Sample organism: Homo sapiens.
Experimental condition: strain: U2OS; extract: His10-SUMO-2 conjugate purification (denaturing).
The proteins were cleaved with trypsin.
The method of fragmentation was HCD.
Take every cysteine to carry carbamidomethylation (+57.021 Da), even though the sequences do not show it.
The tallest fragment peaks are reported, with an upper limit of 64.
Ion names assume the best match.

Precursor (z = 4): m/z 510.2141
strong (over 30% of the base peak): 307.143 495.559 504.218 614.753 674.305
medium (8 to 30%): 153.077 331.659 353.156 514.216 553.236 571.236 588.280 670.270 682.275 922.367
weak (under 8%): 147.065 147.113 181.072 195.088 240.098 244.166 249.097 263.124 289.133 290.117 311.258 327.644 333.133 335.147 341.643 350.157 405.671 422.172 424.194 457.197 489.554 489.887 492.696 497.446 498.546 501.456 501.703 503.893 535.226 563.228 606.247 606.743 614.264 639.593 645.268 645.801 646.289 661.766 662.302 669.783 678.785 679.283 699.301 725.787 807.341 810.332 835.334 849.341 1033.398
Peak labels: y1 = 147.11; y2 = 307.14; y3 = 422.17; y7^2 = 457.20; y8^2 = 514.22; y9^2 = 571.24; y10^2 = 614.75; y11^2 = 678.79; b3 = 353.16; b4 = 424.19; b5 = 553.24; b6 = 682.28; b6^2 = 341.64; b7 = 810.33; b7^2 = 405.67; b10^2 = 563.23; b12^2 = 669.78; y2-H2O = 289.13; y2-NH3 = 290.12; y10-NH3^2 = 606.25; y11-NH3^2 = 670.27; b3-H2O = 335.15; b5-H2O = 535.23; b6-NH3^2 = 333.13
Leading candidate: SQHAEEQSNNGRYDDCK, 99%
Source protein: Ubiquitin carboxyl-terminal hydrolase 34 (USP34, Q70CQ2); Protein positions: 3432-3448; Protein's organism: Homo sapiens; Precursor neutral mass: 2036.827 Da